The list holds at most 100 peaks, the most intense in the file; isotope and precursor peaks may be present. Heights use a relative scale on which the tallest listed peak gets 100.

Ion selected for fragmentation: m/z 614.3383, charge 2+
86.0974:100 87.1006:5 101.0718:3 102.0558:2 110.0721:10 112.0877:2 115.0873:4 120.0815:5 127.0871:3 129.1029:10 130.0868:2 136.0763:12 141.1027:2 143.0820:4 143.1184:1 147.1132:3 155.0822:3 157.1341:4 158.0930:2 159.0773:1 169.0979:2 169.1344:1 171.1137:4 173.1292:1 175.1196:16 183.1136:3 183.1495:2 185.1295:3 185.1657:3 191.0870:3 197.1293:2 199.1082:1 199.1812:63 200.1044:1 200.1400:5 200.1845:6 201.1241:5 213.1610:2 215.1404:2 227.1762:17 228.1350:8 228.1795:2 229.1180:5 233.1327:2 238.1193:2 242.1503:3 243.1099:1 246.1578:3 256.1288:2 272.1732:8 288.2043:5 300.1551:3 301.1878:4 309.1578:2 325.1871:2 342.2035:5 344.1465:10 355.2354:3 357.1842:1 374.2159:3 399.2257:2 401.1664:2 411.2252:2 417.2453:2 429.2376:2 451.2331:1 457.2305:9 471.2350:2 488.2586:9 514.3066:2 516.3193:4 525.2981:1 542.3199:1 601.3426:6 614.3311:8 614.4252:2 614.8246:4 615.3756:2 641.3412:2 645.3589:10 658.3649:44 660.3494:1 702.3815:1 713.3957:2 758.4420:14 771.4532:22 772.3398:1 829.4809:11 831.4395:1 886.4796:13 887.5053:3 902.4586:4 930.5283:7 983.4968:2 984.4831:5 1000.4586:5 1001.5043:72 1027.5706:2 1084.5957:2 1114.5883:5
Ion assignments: 175.1196 (y1 +R), 246.1578 (y2 +A), 374.2159 (y3 +Q), 488.2586 (y4 +N), 601.3426 (y5 +L), 658.3649 (y6 +G), 771.4532 (y7 +L), 886.4796 (y8 +D), 1001.5043 (y9 +D), 1114.5883 (y10 +I), 227.1762 (b2 +LI), 342.2035 (b3 +D), 457.2305 (b4 +D), 158.0930 (y1-NH3), 471.2350 (y4-NH3), 641.3412 (y6-NH3), 983.4968 (y9-H2O), 984.4831 (y9-NH3), 199.1812 (a2), 429.2376 (a4), 143.1184 (LG-CO internal), 171.1137 (LG internal), 200.1044 (QA internal), 200.1400 (LN-CO internal), 201.1241 (ID-CO internal), 228.1350 (LN internal), 229.1180 (ID internal), 243.1099 (NQ internal), 344.1465 (IDD internal), 399.2257 (DLGL internal), 401.1664 (DDLG internal), 86.0974 (immonium L/I), 101.0718 (immonium Q), 112.0877 (immonium R-NH3), 87.1006 (immonium L/I 13C), 200.1845 (a2 13C), 228.1795 (b2 13C)
Ranked matches: {"LIDDLGLNQAR": "99%"}
PTMs: none
Monoisotopic mass: 1226.6619 Da
Mass error: +0.1 ppm
Explained intensity: 68%
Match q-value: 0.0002
Protein match: DNA-binding protein (SRIMR7_19780, A0ABY3Z256)
Protein's organism: Streptomyces rimosus

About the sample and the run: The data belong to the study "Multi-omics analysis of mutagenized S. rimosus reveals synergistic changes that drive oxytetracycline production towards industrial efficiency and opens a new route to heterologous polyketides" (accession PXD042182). Taxon: Streptomyces rimosus subsp. rimosus. Experimental condition: material: cells. Protease: trypsin. Source instrument: Q Exactive HF. Where isotope peaks gave a fragment's charge, it was converted to its singly charged m/z.